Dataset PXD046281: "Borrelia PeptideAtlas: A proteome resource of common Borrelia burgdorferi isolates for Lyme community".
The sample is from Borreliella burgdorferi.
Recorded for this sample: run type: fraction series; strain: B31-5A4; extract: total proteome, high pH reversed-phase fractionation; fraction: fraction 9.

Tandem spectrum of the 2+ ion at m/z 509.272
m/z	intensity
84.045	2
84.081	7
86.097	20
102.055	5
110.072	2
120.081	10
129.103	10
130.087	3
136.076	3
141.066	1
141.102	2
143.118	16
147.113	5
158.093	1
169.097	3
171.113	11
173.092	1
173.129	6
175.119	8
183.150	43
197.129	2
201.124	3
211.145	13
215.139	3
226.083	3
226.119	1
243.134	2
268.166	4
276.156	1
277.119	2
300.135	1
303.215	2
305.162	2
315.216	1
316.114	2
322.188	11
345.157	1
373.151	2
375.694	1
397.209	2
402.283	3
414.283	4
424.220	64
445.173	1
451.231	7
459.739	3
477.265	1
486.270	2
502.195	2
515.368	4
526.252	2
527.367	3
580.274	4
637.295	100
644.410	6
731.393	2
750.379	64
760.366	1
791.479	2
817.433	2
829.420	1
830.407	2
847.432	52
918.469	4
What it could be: unassigned